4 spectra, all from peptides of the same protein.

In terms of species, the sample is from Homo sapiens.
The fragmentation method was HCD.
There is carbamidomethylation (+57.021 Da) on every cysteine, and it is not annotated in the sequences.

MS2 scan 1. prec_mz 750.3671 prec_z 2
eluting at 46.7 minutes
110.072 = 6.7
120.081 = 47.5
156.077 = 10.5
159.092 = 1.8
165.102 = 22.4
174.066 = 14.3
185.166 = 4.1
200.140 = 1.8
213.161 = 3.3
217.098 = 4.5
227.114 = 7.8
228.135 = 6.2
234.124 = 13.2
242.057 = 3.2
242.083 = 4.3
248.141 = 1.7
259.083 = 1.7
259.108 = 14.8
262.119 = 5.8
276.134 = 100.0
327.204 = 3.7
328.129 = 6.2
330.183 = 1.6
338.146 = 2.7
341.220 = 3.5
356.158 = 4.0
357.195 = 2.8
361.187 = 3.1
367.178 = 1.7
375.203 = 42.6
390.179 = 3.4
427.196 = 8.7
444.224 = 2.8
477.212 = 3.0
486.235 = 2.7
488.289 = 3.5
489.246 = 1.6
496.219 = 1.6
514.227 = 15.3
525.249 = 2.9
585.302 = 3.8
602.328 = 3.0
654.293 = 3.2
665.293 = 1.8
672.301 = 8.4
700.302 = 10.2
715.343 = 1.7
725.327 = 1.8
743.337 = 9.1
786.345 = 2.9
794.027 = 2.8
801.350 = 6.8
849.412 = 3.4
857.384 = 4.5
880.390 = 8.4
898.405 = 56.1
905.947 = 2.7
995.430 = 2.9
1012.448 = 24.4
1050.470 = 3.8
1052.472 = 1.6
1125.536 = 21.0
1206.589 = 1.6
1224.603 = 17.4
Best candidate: FQVLNPTWSAEAH, probability 99%
Fragment matches:
110.072 = 6.7 imm H
120.081 = 47.5 imm F
156.077 = 10.5 y1
159.092 = 1.8 imm W
165.102 = 22.4 ?
174.066 = 14.3 ?
185.166 = 4.1 internal-VL-28
200.140 = 1.8 internal-QV-28
213.161 = 3.3 internal-VL
217.098 = 4.5 ?
227.114 = 7.8 y2
228.135 = 6.2 internal-QV
234.124 = 13.2 ?
242.057 = 3.2 ?
242.083 = 4.3 ?
248.141 = 1.7 a2
259.083 = 1.7 ?
259.108 = 14.8 b2-17
262.119 = 5.8 ?
276.134 = 100.0 b2
327.204 = 3.7 internal-VLN
328.129 = 6.2 ?
330.183 = 1.6 ?
338.146 = 2.7 y3-18
341.220 = 3.5 internal-QVL
356.158 = 4.0 y3
357.195 = 2.8 b3-18
361.187 = 3.1 ?
367.178 = 1.7 ?
375.203 = 42.6 b3
390.179 = 3.4 ?
427.196 = 8.7 y4
444.224 = 2.8 ?
477.212 = 3.0 ?
486.235 = 2.7 ?
488.289 = 3.5 b4
489.246 = 1.6 ?
496.219 = 1.6 y5-18
514.227 = 15.3 y5
525.249 = 2.9 ?
585.302 = 3.8 b5-17
602.328 = 3.0 b5
654.293 = 3.2 ?
665.293 = 1.8 ?
672.301 = 8.4 internal-PTWSAE
700.302 = 10.2 y6
715.343 = 1.7 ?
725.327 = 1.8 ?
743.337 = 9.1 ?
786.345 = 2.9 ?
794.027 = 2.8 ?
801.350 = 6.8 y7
849.412 = 3.4 ?
857.384 = 4.5 ?
880.390 = 8.4 y8-18
898.405 = 56.1 y8
905.947 = 2.7 ?
995.430 = 2.9 y9-17
1012.448 = 24.4 y9
1050.470 = 3.8 ?
1052.472 = 1.6 ?
1125.536 = 21.0 y10
1206.589 = 1.6 y11-18
1224.603 = 17.4 y11

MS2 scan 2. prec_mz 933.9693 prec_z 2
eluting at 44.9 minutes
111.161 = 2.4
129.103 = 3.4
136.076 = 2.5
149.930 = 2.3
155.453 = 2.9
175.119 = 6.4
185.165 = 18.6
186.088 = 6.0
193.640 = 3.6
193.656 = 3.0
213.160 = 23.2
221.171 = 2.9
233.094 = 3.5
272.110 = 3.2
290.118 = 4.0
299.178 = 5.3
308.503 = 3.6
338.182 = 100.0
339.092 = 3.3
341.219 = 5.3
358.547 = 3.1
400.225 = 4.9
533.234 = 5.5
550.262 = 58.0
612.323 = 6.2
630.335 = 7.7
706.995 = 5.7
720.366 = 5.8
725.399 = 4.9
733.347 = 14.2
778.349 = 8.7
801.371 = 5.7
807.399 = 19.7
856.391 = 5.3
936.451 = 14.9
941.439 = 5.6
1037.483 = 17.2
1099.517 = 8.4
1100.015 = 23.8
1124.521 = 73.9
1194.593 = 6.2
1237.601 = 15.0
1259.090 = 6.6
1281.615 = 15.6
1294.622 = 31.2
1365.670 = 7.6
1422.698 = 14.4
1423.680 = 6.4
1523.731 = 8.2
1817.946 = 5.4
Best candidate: LVMTGAGISTESGIPDYR, probability 99%
Fragment matches:
111.161 = 2.4 ?
129.103 = 3.4 ?
136.076 = 2.5 imm Y
149.930 = 2.3 ?
155.453 = 2.9 ?
175.119 = 6.4 y1
185.165 = 18.6 a2
186.088 = 6.0 internal-GAG
193.640 = 3.6 ?
193.656 = 3.0 ?
213.160 = 23.2 b2
221.171 = 2.9 ?
233.094 = 3.5 internal-MT
272.110 = 3.2 ?
290.118 = 4.0 internal-MTG
299.178 = 5.3 ?
308.503 = 3.6 ?
338.182 = 100.0 y2
339.092 = 3.3 ?
341.219 = 5.3 ?
358.547 = 3.1 ?
400.225 = 4.9 ?
533.234 = 5.5 y4-17
550.262 = 58.0 y4
612.323 = 6.2 b7-18
630.335 = 7.7 b7
706.995 = 5.7 ?
720.366 = 5.8 y6
725.399 = 4.9 b8-18
733.347 = 14.2 ?
778.349 = 8.7 ?
801.371 = 5.7 ?
807.399 = 19.7 y7
856.391 = 5.3 ?
936.451 = 14.9 y8
941.439 = 5.6 ?
1037.483 = 17.2 y9
1099.517 = 8.4 ?
1100.015 = 23.8 ?
1124.521 = 73.9 y10
1194.593 = 6.2 ?
1237.601 = 15.0 y11
1259.090 = 6.6 ?
1281.615 = 15.6 ?
1294.622 = 31.2 y12
1365.670 = 7.6 y13
1422.698 = 14.4 y14
1423.680 = 6.4 ?
1523.731 = 8.2 y15
1817.946 = 5.4 ?

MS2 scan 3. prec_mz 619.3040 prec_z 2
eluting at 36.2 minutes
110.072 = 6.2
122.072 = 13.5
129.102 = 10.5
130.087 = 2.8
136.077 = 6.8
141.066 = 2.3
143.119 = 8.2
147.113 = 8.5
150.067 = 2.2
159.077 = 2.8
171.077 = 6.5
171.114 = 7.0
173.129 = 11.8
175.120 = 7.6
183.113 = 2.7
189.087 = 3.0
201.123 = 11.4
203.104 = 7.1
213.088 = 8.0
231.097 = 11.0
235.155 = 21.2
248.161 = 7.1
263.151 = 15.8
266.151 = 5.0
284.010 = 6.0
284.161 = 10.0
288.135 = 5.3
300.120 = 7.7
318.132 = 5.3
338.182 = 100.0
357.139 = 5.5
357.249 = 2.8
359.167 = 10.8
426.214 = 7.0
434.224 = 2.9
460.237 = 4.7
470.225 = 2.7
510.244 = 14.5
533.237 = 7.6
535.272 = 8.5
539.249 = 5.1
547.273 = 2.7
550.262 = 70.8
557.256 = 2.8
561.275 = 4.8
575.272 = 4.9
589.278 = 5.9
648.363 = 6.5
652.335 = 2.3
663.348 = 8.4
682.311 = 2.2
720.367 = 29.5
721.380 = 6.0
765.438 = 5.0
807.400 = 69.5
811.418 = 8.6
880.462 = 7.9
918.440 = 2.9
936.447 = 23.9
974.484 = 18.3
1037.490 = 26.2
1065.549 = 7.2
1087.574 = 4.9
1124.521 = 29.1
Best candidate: ISTESGIPDYR, probability 99%
Fragment matches:
110.072 = 6.2 ?
122.072 = 13.5 ?
129.102 = 10.5 ?
130.087 = 2.8 ?
136.077 = 6.8 imm Y
141.066 = 2.3 ?
143.119 = 8.2 internal-GI-28
147.113 = 8.5 ?
150.067 = 2.2 ?
159.077 = 2.8 ?
171.077 = 6.5 internal-ST-18
171.114 = 7.0 internal-GI
173.129 = 11.8 a2
175.120 = 7.6 y1
183.113 = 2.7 b2-18
189.087 = 3.0 internal-ST
201.123 = 11.4 b2
203.104 = 7.1 internal-TE-28
213.088 = 8.0 internal-PD
231.097 = 11.0 internal-TE
235.155 = 21.2 ?
248.161 = 7.1 ?
263.151 = 15.8 ?
266.151 = 5.0 ?
284.010 = 6.0 ?
284.161 = 10.0 b3-18
288.135 = 5.3 ?
300.120 = 7.7 internal-STE-18
318.132 = 5.3 internal-STE
338.182 = 100.0 y2
357.139 = 5.5 ?
357.249 = 2.8 ?
359.167 = 10.8 ?
426.214 = 7.0 ?
434.224 = 2.9 ?
460.237 = 4.7 ?
470.225 = 2.7 ?
510.244 = 14.5 y9-18^2
533.237 = 7.6 y4-17
535.272 = 8.5 ?
539.249 = 5.1 ?
547.273 = 2.7 a6
550.262 = 70.8 y4
557.256 = 2.8 b6-18
561.275 = 4.8 ?
575.272 = 4.9 b6
589.278 = 5.9 ?
648.363 = 6.5 ?
652.335 = 2.3 ?
663.348 = 8.4 y5
682.311 = 2.2 ?
720.367 = 29.5 y6
721.380 = 6.0 ?
765.438 = 5.0 ?
807.400 = 69.5 y7
811.418 = 8.6 ?
880.462 = 7.9 ?
918.440 = 2.9 y8-18
936.447 = 23.9 y8
974.484 = 18.3 ?
1037.490 = 26.2 y9
1065.549 = 7.2 ?
1087.574 = 4.9 ?
1124.521 = 29.1 y10

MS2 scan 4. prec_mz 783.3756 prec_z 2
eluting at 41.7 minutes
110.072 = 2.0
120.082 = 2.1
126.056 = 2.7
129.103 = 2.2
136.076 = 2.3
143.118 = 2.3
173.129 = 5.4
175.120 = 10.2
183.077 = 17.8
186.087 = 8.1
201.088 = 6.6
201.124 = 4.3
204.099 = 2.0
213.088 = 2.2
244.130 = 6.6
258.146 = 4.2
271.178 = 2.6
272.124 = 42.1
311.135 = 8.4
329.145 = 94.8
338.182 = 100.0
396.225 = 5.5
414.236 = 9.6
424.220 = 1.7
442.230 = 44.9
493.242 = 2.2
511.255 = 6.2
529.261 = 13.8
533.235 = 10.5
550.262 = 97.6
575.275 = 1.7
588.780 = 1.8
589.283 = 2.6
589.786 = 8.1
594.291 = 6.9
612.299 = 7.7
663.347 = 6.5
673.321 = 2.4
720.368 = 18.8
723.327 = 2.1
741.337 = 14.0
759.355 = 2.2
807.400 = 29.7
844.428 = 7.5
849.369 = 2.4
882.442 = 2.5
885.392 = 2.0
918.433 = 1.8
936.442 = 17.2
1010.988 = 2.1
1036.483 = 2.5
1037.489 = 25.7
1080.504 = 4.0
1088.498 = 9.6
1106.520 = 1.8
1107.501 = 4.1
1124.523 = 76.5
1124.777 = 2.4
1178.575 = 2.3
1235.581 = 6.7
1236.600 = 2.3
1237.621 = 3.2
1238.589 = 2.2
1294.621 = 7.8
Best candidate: [+42.0106]-TGAGISTESGIPDYR, probability 99%
Fragment matches:
110.072 = 2.0 ?
120.082 = 2.1 ?
126.056 = 2.7 ?
129.103 = 2.2 ?
136.076 = 2.3 imm Y
143.118 = 2.3 ?
173.129 = 5.4 internal-IS-28
175.120 = 10.2 y1
183.077 = 17.8 b2-18
186.087 = 8.1 internal-GAG
201.088 = 6.6 b2
201.124 = 4.3 internal-IS
204.099 = 2.0 ?
213.088 = 2.2 internal-PD
244.130 = 6.6 a3
258.146 = 4.2 internal-GIS
271.178 = 2.6 ?
272.124 = 42.1 b3
311.135 = 8.4 b4-18
329.145 = 94.8 b4
338.182 = 100.0 y2
396.225 = 5.5 ?
414.236 = 9.6 a5
424.220 = 1.7 b5-18
442.230 = 44.9 b5
493.242 = 2.2 ?
511.255 = 6.2 b6-18
529.261 = 13.8 b6
533.235 = 10.5 y4-17
550.262 = 97.6 y4
575.275 = 1.7 ?
588.780 = 1.8 ?
589.283 = 2.6 ?
589.786 = 8.1 ?
594.291 = 6.9 ?
612.299 = 7.7 b7-18
663.347 = 6.5 y5
673.321 = 2.4 ?
720.368 = 18.8 y6
723.327 = 2.1 ?
741.337 = 14.0 b8-18
759.355 = 2.2 b8
807.400 = 29.7 y7
844.428 = 7.5 ?
849.369 = 2.4 ?
882.442 = 2.5 ?
885.392 = 2.0 b10-18
918.433 = 1.8 y8-18
936.442 = 17.2 y8
1010.988 = 2.1 ?
1036.483 = 2.5 ?
1037.489 = 25.7 y9
1080.504 = 4.0 ?
1088.498 = 9.6 ?
1106.520 = 1.8 y10-18
1107.501 = 4.1 y10-17
1124.523 = 76.5 y10
1124.777 = 2.4 ?
1178.575 = 2.3 ?
1235.581 = 6.7 ?
1236.600 = 2.3 ?
1237.621 = 3.2 ?
1238.589 = 2.2 ?
1294.621 = 7.8 y12

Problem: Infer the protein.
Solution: NAD-dependent protein lipoamidase sirtuin-4, mitochondrial (SIRT4, Q9Y6E7).

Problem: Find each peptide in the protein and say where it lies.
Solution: LVMTGAGISTESGIPDYR (58-75), TGAGISTESGIPDYR (61-75), ISTESGIPDYR (65-75), FQVLNPTWSAEAH (185-197).

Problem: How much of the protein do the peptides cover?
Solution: Covered residues: 31/314 (10%).